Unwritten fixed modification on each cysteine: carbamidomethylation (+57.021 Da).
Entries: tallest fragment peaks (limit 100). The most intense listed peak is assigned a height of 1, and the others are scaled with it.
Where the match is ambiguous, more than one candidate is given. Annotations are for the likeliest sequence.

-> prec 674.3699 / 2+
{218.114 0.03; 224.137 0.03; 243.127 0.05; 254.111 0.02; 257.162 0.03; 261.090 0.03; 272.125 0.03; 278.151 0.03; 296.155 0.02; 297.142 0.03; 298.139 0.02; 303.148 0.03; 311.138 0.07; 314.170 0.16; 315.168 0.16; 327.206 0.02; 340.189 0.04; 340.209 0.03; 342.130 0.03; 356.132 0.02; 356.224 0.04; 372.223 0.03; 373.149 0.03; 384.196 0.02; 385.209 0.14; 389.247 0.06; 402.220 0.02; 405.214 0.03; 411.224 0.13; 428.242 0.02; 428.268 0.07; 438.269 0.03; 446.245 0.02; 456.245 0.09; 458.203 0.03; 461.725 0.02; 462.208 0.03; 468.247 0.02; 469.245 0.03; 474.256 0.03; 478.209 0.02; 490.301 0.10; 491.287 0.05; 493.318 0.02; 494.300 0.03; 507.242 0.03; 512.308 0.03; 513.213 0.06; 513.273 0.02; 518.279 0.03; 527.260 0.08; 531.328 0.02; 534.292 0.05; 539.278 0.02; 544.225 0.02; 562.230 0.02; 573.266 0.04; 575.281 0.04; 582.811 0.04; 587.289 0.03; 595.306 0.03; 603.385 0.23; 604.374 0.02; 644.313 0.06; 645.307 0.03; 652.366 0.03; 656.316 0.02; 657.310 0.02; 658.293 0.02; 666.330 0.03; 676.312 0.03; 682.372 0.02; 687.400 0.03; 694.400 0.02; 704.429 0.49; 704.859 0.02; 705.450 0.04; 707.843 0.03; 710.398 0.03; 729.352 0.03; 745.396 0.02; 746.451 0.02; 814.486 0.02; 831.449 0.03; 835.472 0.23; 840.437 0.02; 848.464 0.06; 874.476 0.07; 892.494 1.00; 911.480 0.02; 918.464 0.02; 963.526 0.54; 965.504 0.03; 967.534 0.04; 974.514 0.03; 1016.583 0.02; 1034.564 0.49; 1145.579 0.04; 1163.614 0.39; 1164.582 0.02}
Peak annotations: 389.25 (y3) | 490.30 (y4) | 603.39 (y5) | 704.43 (y6) | 835.47 (y7) | 892.49 (y8) | 963.53 (y9) | 1034.56 (y10) | 1163.61 (y11) | 314.17 (b3) | 385.21 (b4) | 456.25 (b5) | 513.27 (b6) | 644.31 (b7) | 372.22 (y3-NH3) | 687.40 (y6-NH3) | 874.48 (y8-H2O) | 1145.58 (y11-H2O) | 296.16 (b3-H2O) | 297.14 (b3-NH3) | 840.44 (b9-H2O) | 272.13 (int Q(+0.98)AA)
Assignment: ALQ(+0.98)AAGMTITTIR - 99%
Mods: deamidation on Q3
Matched intensity: 62%
Taxon: Caulobacter vibrioides
Precursor neutral mass: 1346.725 Da
Order not fixed by the main ion series: A1-L2, T11-R13

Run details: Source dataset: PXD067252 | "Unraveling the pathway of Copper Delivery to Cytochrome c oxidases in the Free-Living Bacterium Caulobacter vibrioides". Derived from Caulobacter vibrioides NA1000. Conditions of this sample: strain: NA1000; material: whole cells. Proteolytic enzyme: trypsin. MS used: timsTOF Pro.